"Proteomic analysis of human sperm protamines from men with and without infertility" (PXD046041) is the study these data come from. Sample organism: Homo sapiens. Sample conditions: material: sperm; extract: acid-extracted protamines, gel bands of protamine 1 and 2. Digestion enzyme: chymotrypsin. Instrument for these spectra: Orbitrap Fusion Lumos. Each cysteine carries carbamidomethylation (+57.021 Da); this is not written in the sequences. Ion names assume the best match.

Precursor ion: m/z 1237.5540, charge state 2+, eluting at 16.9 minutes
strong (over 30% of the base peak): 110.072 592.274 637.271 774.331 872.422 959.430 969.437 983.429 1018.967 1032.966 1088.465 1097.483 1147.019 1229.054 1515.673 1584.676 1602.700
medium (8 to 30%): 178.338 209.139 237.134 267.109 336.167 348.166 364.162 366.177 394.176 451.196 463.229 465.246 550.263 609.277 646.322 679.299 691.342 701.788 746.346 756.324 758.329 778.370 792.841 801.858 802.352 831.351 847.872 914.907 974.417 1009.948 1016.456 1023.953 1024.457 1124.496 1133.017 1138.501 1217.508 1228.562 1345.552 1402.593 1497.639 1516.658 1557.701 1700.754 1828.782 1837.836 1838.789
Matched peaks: y5 (646.32), y7 (872.42), y8 (959.43), y15 (1700.75), y16 (1837.84), y18++ (1016.46), b6 (637.27), b7 (774.33), b8 (831.35), b10 (1088.47), b11 (1217.51), b12 (1345.55), b13 (1402.59), b13++ (701.79), b14 (1515.67), b14++ (758.33), b15 (1602.70), b15++ (801.86), b17 (1828.78), b17++ (914.91), b18++ (983.43), b19++ (1032.97), b20++ (1097.48), b21++ (1147.02), b7-H2O (756.32), b14-H2O (1497.64), b15-H2O (1584.68), b15-H2O++ (792.84), b18-H2O++ (974.42), b19-H2O++ (1023.95), b19-NH3++ (1024.46), b21-NH3++ (1138.50), a6 (609.28), p-H2O++ (1228.56), p-NH3++ (1229.05), int HV-CO (209.14), int HV (237.13), int EH (267.11), int EHV-H2O (348.17), int PEH (364.16), int EHV (366.18), int SPEH (451.20), int PEHV (463.23), int HVEV (465.25), int PEHVE (592.27), int PEHVEV (691.34), H immonium (110.07)
Call: GQEQGHHGQEEQGLSPEHVEVY 99%
PTMs: none | Chemical formula: C104H152N32O39 | Protein: Protamine-2 (PRM2, P04554) | Observed mass: 2473.093 Da